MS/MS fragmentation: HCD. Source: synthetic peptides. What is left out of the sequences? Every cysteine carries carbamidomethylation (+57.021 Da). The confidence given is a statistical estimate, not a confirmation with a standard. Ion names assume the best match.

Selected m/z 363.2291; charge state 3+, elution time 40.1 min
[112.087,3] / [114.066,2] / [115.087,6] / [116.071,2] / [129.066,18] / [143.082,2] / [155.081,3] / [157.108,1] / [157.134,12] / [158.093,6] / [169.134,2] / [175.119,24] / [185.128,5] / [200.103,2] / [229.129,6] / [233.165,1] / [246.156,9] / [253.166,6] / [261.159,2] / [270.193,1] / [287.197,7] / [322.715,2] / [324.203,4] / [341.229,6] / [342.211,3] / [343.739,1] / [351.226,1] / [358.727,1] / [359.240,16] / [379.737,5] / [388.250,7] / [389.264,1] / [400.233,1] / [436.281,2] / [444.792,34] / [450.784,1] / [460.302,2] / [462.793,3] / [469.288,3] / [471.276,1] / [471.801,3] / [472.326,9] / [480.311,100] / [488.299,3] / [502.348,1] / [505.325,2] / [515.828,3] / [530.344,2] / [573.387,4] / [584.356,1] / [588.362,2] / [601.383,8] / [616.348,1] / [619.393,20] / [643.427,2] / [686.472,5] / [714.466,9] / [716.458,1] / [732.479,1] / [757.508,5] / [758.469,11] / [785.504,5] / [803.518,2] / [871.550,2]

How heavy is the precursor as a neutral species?
M = (m/z − 1.00728) × 3 = 1086.665 Da.

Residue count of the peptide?
Its length is 10 residues.

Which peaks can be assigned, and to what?
imm. R-NH3 = 112.087; internal-AA-CO = 115.087; b2 = 129.066; internal-AA = 143.082; y1-H2O = 157.108; internal-AL-CO = 157.134; y1-NH3 = 158.093; y1 = 175.119; internal-AL = 185.128; b3 = 200.103; y2-NH3 = 229.129; internal-FL-CO = 233.165; y2 = 246.156; internal-FL = 261.159; internal-LR = 270.193; y3-H2O = 341.229; y3-NH3 = 342.211; y3 = 359.240; y6-NH3(2+) = 379.737; y6(2+) = 388.250; y7-NH3(2+) = 436.281; y7(2+) = 444.792; b5 = 469.288; y8-NH3(2+) = 471.801; y4 = 472.326; y8(2+) = 480.311; internal-ALRF = 488.299; y9(2+) = 515.828; internal-LRFL = 530.344; y5 = 619.393; y6-NH3 = 758.469; y7-NH3 = 871.550

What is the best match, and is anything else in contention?
GAALRFLLAR (confident, 99%)